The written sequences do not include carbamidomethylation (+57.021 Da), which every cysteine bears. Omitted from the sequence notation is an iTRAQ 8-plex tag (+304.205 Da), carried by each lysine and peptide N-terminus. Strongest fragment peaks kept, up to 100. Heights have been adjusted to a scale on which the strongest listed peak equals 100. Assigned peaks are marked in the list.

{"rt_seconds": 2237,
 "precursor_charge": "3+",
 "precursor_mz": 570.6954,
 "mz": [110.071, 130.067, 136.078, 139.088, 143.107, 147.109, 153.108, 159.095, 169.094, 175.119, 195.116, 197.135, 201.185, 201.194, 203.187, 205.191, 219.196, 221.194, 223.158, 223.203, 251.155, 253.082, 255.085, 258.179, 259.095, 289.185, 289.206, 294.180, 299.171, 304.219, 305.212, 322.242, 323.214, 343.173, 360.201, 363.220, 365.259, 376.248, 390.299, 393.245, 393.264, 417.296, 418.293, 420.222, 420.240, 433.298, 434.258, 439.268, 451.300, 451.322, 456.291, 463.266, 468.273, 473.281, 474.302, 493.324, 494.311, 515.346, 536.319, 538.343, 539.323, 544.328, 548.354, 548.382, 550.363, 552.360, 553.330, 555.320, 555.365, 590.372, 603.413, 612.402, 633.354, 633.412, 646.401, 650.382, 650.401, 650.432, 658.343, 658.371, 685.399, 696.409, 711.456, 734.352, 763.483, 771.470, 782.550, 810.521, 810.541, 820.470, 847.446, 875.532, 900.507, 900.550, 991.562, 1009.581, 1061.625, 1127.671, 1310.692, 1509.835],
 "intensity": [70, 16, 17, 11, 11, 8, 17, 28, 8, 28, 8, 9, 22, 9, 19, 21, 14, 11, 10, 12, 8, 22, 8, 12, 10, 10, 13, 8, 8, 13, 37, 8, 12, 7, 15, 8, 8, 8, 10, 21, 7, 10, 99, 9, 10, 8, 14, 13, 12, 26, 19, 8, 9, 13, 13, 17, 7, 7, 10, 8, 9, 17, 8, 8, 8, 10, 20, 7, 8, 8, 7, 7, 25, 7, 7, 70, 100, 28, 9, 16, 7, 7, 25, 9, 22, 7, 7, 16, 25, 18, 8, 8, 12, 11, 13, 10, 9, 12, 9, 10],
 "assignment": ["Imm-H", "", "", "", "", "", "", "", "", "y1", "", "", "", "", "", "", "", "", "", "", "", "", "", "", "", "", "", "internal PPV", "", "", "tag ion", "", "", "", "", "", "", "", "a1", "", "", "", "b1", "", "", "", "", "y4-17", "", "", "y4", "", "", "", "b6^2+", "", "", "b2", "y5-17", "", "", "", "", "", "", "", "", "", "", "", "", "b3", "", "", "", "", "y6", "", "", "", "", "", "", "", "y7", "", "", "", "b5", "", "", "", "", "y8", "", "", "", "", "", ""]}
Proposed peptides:
  LPPVVHLPPPALR - high
Modified residues: only the fixed ones | Bonds covered: 8 of 12 | Protein: Myosin XVIIIA (MYO18A, A0ABI8AKE7) | Precursor neutral mass: 1709.064 Da | Order not shown by the fragments: P10-L12

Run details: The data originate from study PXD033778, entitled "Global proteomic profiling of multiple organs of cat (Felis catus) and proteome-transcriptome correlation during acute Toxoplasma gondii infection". The biological material was derived from Felis catus. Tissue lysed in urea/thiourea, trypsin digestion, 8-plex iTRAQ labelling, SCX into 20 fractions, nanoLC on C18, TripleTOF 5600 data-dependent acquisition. Sample details: time: 7 days post-infection. Proteins were digested with trypsin. Instrument | TripleTOF 5600.